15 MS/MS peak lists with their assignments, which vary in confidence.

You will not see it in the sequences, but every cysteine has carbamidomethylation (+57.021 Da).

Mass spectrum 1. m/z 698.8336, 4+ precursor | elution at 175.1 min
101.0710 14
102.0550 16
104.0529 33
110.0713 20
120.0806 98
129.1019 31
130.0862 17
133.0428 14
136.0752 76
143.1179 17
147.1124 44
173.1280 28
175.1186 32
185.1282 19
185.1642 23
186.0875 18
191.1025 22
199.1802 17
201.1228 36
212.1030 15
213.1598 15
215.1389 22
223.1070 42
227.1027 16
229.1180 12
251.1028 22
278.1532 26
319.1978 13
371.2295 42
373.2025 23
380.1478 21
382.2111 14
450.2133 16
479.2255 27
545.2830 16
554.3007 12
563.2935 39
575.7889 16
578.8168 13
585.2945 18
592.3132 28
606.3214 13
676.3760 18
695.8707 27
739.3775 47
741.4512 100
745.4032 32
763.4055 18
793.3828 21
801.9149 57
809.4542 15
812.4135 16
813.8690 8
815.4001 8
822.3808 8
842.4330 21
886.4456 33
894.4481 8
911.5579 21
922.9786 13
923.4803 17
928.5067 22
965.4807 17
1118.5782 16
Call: HTGPGILSMANAGPNTN[Deamidated]GSQFFICTAK [0.70]; alternatively HTGPGILSMANAGPN[Deamidated]TNGSQFFICTAK [0.15]; alternatively HTGPGILSMANAGPNTNGSQ[Deamidated]FFICTAK [0.05]
Ions assigned for the first candidate: {"imm Q": 101.0710, "imm M": 104.0529, "imm H": 110.0713, "imm F": 120.0806, "y1-H2O": 129.1019, "y1-NH3": 130.0862, "imm C(cam)": 133.0428, "y1": 147.1124, "y2-NH3": 201.1228, "internal GPG": 212.1030, "y3": 319.1978, "internal GILS": 371.2295, "b8-H2O++": 373.2025, "b8++": 382.2111, "b5": 450.2133, "y4": 479.2255, "b6-H2O": 545.2830, "b6": 563.2935, "b12++": 575.7889, "y5": 592.3132, "b7": 676.3760, "y6": 739.3775, "b8-H2O": 745.4032, "b8": 763.4055, "y14++": 793.3828, "y7": 886.4456, "b9": 894.4481, "b10": 965.4807}

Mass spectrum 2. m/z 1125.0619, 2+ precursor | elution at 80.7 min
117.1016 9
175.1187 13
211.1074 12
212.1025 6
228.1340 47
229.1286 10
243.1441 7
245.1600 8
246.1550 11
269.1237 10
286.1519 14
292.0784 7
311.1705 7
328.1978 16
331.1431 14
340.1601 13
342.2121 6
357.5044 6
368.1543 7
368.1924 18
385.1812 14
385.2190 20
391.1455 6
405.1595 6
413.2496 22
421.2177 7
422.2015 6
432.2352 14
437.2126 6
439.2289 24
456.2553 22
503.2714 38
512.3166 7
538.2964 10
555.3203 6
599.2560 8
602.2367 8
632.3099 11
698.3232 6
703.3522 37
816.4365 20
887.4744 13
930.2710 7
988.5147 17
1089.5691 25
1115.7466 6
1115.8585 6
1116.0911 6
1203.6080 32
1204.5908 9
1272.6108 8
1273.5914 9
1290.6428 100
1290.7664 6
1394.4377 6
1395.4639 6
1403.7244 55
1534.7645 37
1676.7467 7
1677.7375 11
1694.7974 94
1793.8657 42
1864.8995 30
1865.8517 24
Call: VQR[Deamidated]AVCMLSNTTAIAEAWAR [0.99]
Ions assigned: {"y1": 175.1187, "b2-NH3": 211.1074, "b2": 228.1340, "y2-NH3": 229.1286, "y2": 246.1550, "internal QR[Deamidated]": 286.1519, "internal CM": 292.0784, "internal R[Deamidated]AV": 328.1978, "internal AVC": 331.1431, "b3-NH3": 368.1924, "b3": 385.2190, "internal VCM": 391.1455, "internal CML": 405.1595, "y3": 432.2352, "b4-NH3": 439.2289, "b4": 456.2553, "y4": 503.2714, "b5-NH3": 538.2964, "b5": 555.3203, "y5": 632.3099, "b6-NH3": 698.3232, "y6": 703.3522, "y7": 816.4365, "y8": 887.4744, "y9": 988.5147, "y10": 1089.5691, "y11": 1203.6080, "y12": 1290.6428, "y13": 1403.7244, "y14": 1534.7645, "y15": 1694.7974, "y16": 1793.8657, "y17": 1864.8995}

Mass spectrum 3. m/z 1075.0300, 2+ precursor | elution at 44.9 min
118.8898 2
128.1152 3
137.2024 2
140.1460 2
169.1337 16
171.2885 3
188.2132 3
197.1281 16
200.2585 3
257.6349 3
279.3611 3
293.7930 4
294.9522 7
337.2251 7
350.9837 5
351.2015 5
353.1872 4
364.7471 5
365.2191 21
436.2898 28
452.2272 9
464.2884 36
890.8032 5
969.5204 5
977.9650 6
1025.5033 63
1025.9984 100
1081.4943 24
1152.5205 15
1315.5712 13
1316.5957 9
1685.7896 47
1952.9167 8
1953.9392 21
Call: VPPGLPSSVYAPSASTADYNR [0.90]
Ions assigned: {"a2": 169.1337, "b2": 197.1281, "b4": 351.2015, "internal PPGL": 365.2191, "a5": 436.2898, "y3": 452.2272, "b5": 464.2884, "y20++": 1025.5033, "y20++ iso1": 1025.9984, "y10": 1081.4943, "y11": 1152.5205, "y12": 1315.5712, "y16": 1685.7896, "y19": 1952.9167}

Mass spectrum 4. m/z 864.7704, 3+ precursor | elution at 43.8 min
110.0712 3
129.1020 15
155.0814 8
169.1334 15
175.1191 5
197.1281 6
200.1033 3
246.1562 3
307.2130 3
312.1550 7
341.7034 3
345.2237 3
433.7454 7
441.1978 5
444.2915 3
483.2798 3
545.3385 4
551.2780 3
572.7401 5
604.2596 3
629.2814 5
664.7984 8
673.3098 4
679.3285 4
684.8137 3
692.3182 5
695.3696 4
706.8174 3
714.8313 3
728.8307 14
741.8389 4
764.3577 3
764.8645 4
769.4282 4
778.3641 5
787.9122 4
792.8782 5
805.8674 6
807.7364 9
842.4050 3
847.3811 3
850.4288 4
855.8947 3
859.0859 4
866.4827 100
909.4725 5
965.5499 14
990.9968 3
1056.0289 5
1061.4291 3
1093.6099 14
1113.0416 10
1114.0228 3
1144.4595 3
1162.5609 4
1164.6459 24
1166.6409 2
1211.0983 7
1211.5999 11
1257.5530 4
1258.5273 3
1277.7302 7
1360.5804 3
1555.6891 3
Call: [Carbamyl]-KPVDEYKDCHLAQVPSHTVVAR [0.99]
Ions assigned: {"imm H": 110.0712, "internal PV-CO": 169.1334, "y1": 175.1191, "internal PV": 197.1281, "internal AQ": 200.1033, "y2": 246.1562, "internal PVD": 312.1550, "y6++": 341.7034, "y3": 345.2237, "y8++": 433.7454, "internal PVDE": 441.1978, "y4": 444.2915, "y9++": 483.2798, "y5": 545.3385, "internal PVDEY": 604.2596, "b11++": 714.8313, "b12-NH3++": 741.8389, "y7": 769.4282, "y14++": 787.9122, "b13-NH3++": 805.8674, "y21+++": 807.7364, "parent-NH3+++": 859.0859, "y8": 866.4827, "y16++": 909.4725, "y9": 965.5499, "y17++": 990.9968, "y10": 1093.6099, "y19++": 1113.0416, "y11": 1164.6459, "y21++": 1211.0983, "y21++ iso1": 1211.5999, "y12": 1277.7302}

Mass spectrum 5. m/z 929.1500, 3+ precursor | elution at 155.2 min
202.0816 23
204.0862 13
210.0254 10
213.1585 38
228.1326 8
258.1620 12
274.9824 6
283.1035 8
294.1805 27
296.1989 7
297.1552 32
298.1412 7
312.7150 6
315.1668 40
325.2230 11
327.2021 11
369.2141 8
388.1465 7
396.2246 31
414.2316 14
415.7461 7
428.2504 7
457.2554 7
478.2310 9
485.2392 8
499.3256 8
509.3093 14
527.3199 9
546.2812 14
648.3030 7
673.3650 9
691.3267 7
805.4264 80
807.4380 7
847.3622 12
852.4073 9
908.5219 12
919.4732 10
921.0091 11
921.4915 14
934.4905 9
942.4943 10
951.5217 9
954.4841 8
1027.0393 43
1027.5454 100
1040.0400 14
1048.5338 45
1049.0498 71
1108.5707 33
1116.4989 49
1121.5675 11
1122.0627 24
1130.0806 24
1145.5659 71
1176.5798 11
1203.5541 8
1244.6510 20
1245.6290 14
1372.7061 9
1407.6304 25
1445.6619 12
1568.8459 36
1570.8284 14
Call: LVNSLYPDGSK[Carbamyl]PVKVPENPPSMVFK [0.90]
Ions assigned: {"internal NS": 202.0816, "b2": 213.1585, "y2": 294.1805, "y5-H2O++": 297.1552, "internal NSL": 315.1668, "internal PVK": 325.2230, "b3": 327.2021, "b4-H2O": 396.2246, "b4": 414.2316, "internal NSLY": 478.2310, "a5": 499.3256, "b5-H2O": 509.3093, "b5": 527.3199, "b6-NH3": 673.3650, "y7": 805.4264, "y8": 919.4732, "y17++": 942.4943, "y19-NH3++": 1040.0400, "y9": 1048.5338, "y20-NH3++": 1121.5675, "y20-NH3++ iso1": 1122.0627, "y20++": 1130.0806, "y10": 1145.5659, "y11": 1244.6510, "y12": 1372.7061, "y14": 1568.8459}

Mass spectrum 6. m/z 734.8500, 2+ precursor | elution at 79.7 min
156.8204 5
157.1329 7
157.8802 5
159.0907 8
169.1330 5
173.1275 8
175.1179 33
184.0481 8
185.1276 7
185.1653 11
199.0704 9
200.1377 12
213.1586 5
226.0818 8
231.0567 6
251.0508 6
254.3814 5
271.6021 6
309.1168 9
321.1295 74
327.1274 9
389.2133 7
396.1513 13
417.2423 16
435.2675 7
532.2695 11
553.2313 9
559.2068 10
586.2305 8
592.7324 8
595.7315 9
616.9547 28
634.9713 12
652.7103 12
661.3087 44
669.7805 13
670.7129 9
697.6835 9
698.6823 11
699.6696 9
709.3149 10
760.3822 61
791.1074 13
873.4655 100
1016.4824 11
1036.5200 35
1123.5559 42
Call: ESQSYLVEDLER via the M+1 peak [0.90]
Ions assigned: {"y1": 175.1179, "internal LV-CO": 185.1653, "b2-H2O": 199.0704, "internal LV": 213.1586, "b3-H2O": 327.1274, "y3": 417.2423, "y4": 532.2695, "y5": 661.3087, "y6": 760.3822, "y7": 873.4655, "y8": 1036.5200, "y9": 1123.5559}

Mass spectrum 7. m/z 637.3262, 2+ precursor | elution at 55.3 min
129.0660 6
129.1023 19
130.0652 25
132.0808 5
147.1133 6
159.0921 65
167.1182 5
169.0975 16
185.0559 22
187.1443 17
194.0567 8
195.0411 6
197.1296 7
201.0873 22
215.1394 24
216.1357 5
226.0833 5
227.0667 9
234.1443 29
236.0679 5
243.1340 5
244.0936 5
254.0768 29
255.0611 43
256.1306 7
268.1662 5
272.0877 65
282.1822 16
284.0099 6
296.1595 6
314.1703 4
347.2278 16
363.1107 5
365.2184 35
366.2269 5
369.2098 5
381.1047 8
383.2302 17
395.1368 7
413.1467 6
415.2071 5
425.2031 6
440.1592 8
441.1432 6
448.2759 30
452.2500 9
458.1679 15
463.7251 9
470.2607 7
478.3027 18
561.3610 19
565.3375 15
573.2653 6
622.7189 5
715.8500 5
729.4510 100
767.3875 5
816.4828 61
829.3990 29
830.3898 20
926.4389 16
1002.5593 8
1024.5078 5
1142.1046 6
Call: [Acetyl]-DNWSPALTISK [0.99]
Ions assigned: {"y1-H2O": 129.1023, "y1": 147.1133, "imm W": 159.0921, "internal PA": 169.0975, "internal LT-CO": 187.1443, "internal LT-H2O": 197.1296, "internal LT": 215.1394, "y2-H2O": 216.1357, "y2": 234.1443, "a2": 244.0936, "b2-H2O": 254.0768, "b2-NH3": 255.0611, "internal SPA": 256.1306, "b2": 272.0877, "internal PAL": 282.1822, "y3": 347.2278, "internal PALT": 383.2302, "b3-H2O": 440.1592, "b3-NH3": 441.1432, "y4": 448.2759, "b3": 458.1679, "y5": 561.3610, "y7": 729.4510, "y8": 816.4828, "y9": 1002.5593}

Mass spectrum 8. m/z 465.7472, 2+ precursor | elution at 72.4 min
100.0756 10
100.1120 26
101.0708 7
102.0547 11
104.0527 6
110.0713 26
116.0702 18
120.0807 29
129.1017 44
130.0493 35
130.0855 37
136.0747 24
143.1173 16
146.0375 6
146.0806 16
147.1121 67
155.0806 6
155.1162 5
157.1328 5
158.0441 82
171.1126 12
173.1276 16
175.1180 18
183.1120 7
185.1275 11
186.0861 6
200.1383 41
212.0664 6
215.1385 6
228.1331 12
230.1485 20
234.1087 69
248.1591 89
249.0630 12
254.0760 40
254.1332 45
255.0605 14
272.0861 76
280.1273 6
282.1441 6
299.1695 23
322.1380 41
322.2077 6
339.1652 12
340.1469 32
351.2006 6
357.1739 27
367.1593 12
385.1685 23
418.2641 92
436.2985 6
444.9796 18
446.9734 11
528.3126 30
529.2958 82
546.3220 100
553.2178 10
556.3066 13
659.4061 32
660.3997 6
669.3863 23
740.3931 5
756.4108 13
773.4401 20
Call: [Acetyl]-DNIQGITK [0.99]
Ions assigned: {"imm Q": 101.0708, "y1-H2O": 129.1017, "a1": 130.0493, "y1-NH3": 130.0855, "internal GI-CO": 143.1173, "y1": 147.1121, "b1": 158.0441, "internal GI": 171.1126, "internal QG": 186.0861, "internal NI-CO": 200.1383, "internal IT": 215.1385, "internal NI": 228.1331, "y2-H2O": 230.1485, "y2": 248.1591, "b2-H2O": 254.0760, "b2-NH3": 255.0605, "b2": 272.0861, "internal IQG": 299.1695, "a3": 357.1739, "b3-H2O": 367.1593, "b3": 385.1685, "y4": 418.2641, "y5-H2O": 528.3126, "y5-NH3": 529.2958, "y5": 546.3220, "b5-NH3": 553.2178, "y6": 659.4061, "y7": 773.4401}

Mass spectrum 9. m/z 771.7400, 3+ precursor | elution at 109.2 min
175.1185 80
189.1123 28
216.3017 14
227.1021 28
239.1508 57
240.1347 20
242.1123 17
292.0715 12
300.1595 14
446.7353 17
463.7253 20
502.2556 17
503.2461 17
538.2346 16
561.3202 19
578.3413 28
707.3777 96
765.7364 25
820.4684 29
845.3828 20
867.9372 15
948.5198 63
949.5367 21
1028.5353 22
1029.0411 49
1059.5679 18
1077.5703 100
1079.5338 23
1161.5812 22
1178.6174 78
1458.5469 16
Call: QKHAQAVEELTEQLEQFKR via the M+1 peak [0.90]
Ions assigned: {"y1": 175.1185, "b2-H2O": 239.1508, "b2-NH3": 240.1347, "b8++": 446.7353, "b9-H2O++": 502.2556, "y4-NH3": 561.3202, "y4": 578.3413, "y5": 707.3777, "parent-NH3+++": 765.7364, "y6": 820.4684, "b15++": 867.9372, "y7": 948.5198, "y17++": 1028.5353, "y17++ iso1": 1029.0411, "y8-H2O": 1059.5679, "y8": 1077.5703, "y9-NH3": 1161.5812, "y9": 1178.6174}

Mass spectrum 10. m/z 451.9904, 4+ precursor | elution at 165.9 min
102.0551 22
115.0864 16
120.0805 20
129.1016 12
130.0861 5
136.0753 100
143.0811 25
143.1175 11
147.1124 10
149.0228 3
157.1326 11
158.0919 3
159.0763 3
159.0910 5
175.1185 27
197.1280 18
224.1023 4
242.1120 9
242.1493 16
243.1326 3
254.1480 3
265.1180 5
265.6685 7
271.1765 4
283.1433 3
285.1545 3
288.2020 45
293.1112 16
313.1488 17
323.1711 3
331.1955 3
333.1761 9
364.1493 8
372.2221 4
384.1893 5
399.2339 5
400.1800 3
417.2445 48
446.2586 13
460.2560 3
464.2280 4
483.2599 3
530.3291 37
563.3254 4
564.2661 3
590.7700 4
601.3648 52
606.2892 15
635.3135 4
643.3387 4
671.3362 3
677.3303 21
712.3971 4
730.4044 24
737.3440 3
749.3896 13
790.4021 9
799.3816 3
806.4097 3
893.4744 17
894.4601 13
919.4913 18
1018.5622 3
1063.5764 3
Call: AAVPSGASTGIYEALELR [0.99]
Ions assigned: {"imm E": 102.0551, "a2": 115.0864, "imm Y": 136.0753, "b2": 143.0811, "y1-NH3": 158.0919, "internal AS": 159.0763, "y1": 175.1185, "internal VP": 197.1280, "internal PSG-H2O": 224.1023, "internal PSG": 242.1120, "b3": 242.1493, "internal LE": 243.1326, "internal YE-CO": 265.1180, "y4++": 265.6685, "y2-NH3": 271.1765, "y2": 288.2020, "internal YE": 293.1112, "internal PSGA": 313.1488, "internal YEA": 364.1493, "y3-H2O": 399.2339, "internal PSGAS": 400.1800, "y3": 417.2445, "b6": 483.2599, "y4": 530.3291, "y5": 601.3648, "y6-H2O": 712.3971, "y6": 730.4044, "y7": 893.4744, "b11-H2O": 894.4601, "y9": 1063.5764}

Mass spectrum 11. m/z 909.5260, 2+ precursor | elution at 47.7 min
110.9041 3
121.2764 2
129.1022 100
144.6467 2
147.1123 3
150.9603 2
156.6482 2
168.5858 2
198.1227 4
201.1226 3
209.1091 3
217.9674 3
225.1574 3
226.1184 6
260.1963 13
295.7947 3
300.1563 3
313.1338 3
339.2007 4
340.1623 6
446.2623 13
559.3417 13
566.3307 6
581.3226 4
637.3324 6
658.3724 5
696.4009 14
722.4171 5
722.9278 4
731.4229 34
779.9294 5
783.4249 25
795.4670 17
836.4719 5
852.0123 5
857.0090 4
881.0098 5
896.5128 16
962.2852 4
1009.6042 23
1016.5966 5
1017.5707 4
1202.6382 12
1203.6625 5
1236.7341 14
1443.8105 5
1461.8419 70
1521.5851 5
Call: DLKPQNLLISHLGELK [0.99]
Ions assigned: {"y1-H2O": 129.1022, "y1": 147.1123, "internal PQ-CO": 198.1227, "a2": 201.1226, "internal PQ": 226.1184, "y2": 260.1963, "internal LGE": 300.1563, "b3-H2O": 339.2007, "internal PQN": 340.1623, "y4": 446.2623, "y5": 559.3417, "internal PQNLL": 566.3307, "y6": 696.4009, "y13-H2O++": 722.4171, "y13++": 731.4229, "b14++": 779.9294, "y7": 783.4249, "y14++": 795.4670, "b15++": 836.4719, "y15++": 852.0123, "y8": 896.5128, "y9": 1009.6042, "y11": 1236.7341, "y13-H2O": 1443.8105, "y13": 1461.8419}

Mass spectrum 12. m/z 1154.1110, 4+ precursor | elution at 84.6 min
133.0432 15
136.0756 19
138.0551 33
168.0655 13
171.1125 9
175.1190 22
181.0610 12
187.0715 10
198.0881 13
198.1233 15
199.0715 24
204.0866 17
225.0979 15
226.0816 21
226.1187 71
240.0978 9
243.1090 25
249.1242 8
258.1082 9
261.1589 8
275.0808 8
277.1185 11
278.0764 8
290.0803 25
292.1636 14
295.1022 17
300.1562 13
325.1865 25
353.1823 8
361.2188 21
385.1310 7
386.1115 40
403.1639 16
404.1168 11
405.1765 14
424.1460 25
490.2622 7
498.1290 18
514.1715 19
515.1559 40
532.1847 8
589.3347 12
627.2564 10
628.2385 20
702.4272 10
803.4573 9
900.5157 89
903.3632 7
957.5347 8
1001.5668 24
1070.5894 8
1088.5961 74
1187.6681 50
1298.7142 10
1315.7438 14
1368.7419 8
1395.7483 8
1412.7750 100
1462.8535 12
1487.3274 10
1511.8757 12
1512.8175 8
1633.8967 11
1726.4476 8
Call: QNCELFEQLGEYKFQNALLVRYTKKVPQVSTPTLVEVSR via the M+1 peak [0.40]; alternatively QNCELFEQLGEYKFQN[Deamidated]ALLVRYTKKVPQVSTPTLVEVSR [0.30]; alternatively QNCELFEQLGEYKFQ[Deamidated]NALLVRYTKKVPQVSTPTLVEVSR [0.15]; alternatively QNCELFEQ[Deamidated]LGEYKFQNALLVRYTKKVPQVSTPTLVEVSR [0.05]
Ions assigned for the first candidate: {"imm C(cam)": 133.0432, "imm Y": 136.0756, "internal LG": 171.1125, "y1": 175.1190, "internal GE": 187.0715, "internal PQ-CO": 198.1233, "b2-H2O": 225.0979, "b2-NH3": 226.0816, "internal PQ": 226.1187, "internal EQ-H2O": 240.0978, "b2": 243.1090, "internal FE-CO": 249.1242, "internal EQ": 258.1082, "internal LF": 261.1589, "internal NC": 275.0808, "internal FE": 277.1185, "internal CE": 290.0803, "internal YK": 292.1636, "internal LGE": 300.1562, "internal VPQ": 325.1865, "y3": 361.2188, "b3-H2O": 385.1310, "b3-NH3": 386.1115, "internal CEL": 403.1639, "internal FEQ": 405.1765, "y4": 490.2622, "b4-H2O": 514.1715, "b4-NH3": 515.1559, "b4": 532.1847, "y5": 589.3347, "b5-H2O": 627.2564, "b5-NH3": 628.2385, "y6": 702.4272, "y7": 803.4573, "y8": 900.5157, "b7-H2O": 903.3632, "y9": 1001.5668, "y10-H2O": 1070.5894, "y10": 1088.5961, "y11": 1187.6681, "y12-NH3": 1298.7142, "y12": 1315.7438, "y13-NH3": 1395.7483, "y13": 1412.7750, "y26++": 1487.3274}

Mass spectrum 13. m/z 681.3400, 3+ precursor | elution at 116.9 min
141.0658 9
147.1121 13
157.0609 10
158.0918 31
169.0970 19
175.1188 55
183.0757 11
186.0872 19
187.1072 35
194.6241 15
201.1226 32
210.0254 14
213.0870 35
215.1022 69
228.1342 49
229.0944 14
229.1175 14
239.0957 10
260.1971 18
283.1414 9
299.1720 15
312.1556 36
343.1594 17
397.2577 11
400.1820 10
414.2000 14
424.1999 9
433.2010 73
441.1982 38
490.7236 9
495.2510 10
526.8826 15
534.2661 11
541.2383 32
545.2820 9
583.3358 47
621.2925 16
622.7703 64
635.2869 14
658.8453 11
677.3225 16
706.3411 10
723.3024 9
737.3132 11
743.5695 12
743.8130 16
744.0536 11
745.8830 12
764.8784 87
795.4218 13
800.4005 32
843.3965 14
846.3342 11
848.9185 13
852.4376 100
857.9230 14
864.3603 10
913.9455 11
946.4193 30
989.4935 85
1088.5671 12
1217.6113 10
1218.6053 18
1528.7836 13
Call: VDIN[Deamidated]APDVEVHGPDWHLK [0.95]
Ions assigned: {"y1": 147.1121, "a2": 187.1072, "b2": 215.1022, "y2": 260.1971, "internal PDV": 312.1556, "y3": 397.2577, "internal PDVE": 441.1982, "y8++": 495.2510, "y4": 583.3358, "y11++": 658.8453, "internal PDVEVH": 677.3225, "y13++": 764.8784, "y6": 795.4218, "y14++": 800.4005, "y15-H2O++": 848.9185, "y7": 852.4376, "y15++": 857.9230, "y8": 989.4935, "y9": 1088.5671, "y10": 1217.6113, "y13": 1528.7836}

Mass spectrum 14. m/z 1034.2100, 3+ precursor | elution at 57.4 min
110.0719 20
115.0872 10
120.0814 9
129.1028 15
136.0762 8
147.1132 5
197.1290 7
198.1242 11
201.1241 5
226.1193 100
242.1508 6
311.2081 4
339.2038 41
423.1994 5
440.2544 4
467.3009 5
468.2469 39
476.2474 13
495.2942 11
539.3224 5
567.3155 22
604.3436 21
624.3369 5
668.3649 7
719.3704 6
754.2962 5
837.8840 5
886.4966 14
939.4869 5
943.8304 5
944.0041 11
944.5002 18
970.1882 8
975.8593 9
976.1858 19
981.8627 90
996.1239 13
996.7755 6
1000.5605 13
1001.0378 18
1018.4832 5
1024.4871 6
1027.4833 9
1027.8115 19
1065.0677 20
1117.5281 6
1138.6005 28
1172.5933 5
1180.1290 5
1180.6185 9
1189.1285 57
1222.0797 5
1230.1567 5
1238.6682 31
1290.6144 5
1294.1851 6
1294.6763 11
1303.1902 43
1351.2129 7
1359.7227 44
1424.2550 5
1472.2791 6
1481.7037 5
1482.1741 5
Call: GVPQIEVTFEIDVNGILRVTAEDKGTGNK via the M+1 peak [0.90]
Ions assigned: {"imm F": 120.0814, "a2": 129.1028, "y1": 147.1132, "internal VP": 197.1290, "internal PQ-CO": 198.1242, "internal VT": 201.1241, "internal PQ": 226.1193, "internal QI": 242.1508, "internal PQI": 339.2038, "a5": 467.3009, "internal PQIE": 468.2469, "y5": 476.2474, "b5": 495.2942, "internal PQIEV": 567.3155, "y6": 604.3436, "b6": 624.3369, "internal PQIEVT": 668.3649, "y7": 719.3704, "y17++": 886.4966, "y18++": 944.0041, "y18++ iso1": 944.5002, "y20++": 1065.0677, "y21++": 1138.6005, "y22-H2O++": 1180.1290, "y22-NH3++": 1180.6185, "y22++": 1189.1285, "y23-NH3++": 1230.1567, "y23++": 1238.6682, "y24-H2O++": 1294.1851, "y24-NH3++": 1294.6763, "y24++": 1303.1902, "y25-NH3++": 1351.2129, "y25++": 1359.7227, "y27++": 1472.2791}

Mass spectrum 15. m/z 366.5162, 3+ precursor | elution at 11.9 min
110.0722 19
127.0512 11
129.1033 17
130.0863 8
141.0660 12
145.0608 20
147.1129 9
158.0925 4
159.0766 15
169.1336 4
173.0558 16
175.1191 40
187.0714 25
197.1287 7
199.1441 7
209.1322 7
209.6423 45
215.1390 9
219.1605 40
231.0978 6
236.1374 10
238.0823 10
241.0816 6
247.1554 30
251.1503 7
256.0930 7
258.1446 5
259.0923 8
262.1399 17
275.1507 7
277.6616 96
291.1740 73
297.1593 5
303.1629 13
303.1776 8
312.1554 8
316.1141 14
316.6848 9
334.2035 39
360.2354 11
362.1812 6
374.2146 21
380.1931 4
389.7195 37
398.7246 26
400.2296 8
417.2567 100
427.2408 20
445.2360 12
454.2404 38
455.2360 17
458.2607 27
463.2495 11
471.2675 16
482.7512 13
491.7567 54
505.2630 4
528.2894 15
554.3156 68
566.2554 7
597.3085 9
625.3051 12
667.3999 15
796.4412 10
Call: N[Deamidated]GEELHGGKR [0.99]
Ions assigned: {"imm H": 110.0722, "a2": 145.0608, "y1-NH3": 158.0925, "internal GE-CO": 159.0766, "b2": 173.0558, "y1": 175.1191, "internal GE": 187.0714, "y4++": 209.1322, "internal EE-CO": 231.0978, "internal EE-H2O": 241.0816, "internal LH": 251.1503, "internal EE": 259.0923, "y5++": 277.6616, "internal GEE": 316.1141, "y6++": 334.2035, "y3": 360.2354, "internal ELH-H2O": 362.1812, "internal ELH": 380.1931, "y7-H2O++": 389.7195, "y7++": 398.7246, "y4-NH3": 400.2296, "y4": 417.2567, "y8-H2O++": 454.2404, "y8++": 463.2495, "y9-H2O++": 482.7512, "y9++": 491.7567, "y5": 554.3156, "y6": 667.3999, "y7": 796.4412}

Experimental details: Species: Homo sapiens. Proteolytic enzyme: trypsin. Fragmentation used: HCD.